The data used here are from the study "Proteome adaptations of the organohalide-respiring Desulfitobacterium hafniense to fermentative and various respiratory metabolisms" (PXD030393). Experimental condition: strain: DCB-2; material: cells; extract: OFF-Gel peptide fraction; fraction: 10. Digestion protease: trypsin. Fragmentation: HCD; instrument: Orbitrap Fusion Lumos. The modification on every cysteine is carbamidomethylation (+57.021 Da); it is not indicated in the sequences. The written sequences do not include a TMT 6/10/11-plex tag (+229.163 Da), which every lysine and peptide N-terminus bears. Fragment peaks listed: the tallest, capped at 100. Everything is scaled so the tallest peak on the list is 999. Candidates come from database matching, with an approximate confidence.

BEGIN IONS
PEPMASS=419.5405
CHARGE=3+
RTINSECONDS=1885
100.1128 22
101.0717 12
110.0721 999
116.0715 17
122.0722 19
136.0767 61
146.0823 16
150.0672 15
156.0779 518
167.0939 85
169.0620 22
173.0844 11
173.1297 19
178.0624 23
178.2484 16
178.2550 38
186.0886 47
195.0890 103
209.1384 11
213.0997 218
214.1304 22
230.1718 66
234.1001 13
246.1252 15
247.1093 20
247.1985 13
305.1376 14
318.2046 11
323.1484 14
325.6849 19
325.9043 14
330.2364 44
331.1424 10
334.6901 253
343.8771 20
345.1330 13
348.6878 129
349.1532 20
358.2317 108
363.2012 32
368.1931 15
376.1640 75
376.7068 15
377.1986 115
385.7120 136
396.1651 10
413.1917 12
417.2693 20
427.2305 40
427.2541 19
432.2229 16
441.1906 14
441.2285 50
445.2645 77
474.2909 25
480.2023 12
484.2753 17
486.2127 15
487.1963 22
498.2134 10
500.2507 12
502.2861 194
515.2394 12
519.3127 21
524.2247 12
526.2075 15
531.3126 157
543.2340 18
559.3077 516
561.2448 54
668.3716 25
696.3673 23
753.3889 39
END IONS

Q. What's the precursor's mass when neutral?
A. 1255.600 Da, i.e. (m/z − 1.00728) × 3.

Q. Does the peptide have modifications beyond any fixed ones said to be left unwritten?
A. None to report.

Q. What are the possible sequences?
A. QSGGHGQYGH (prob. 99%)

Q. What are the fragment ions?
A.
101.0717  Imm-Q
110.0721  Imm-H
136.0767  Imm-Y
156.0779  y1
186.0886  int(GQ)
195.0890  y2-H2O
213.0997  y2
230.1718  whole tag
323.1484  int(HGQ)
330.2364  a1
348.6878  b5++
349.1532  int(GQY)
358.2317  b1
368.1931  b6-H2O++
376.1640  y3
377.1986  b6++
417.2693  a2
427.2541  b2-H2O
432.2229  b7-H2O++
441.1906  y9-H2O++
441.2285  b7++
445.2645  b2
474.2909  a3
484.2753  b3-H2O
486.2127  y4-H2O
487.1963  y4-NH3
502.2861  b3
531.3126  a4
559.3077  b4
561.2448  y5
668.3716  a5
696.3673  b5
753.3889  b6

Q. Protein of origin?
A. Elongation factor G (Dhaf_2972, B8FYS2), residues 477 to 486.

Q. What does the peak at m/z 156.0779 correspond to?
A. m/z 156.0779 is assigned as y1, that is, the last residue (H), charge 1+.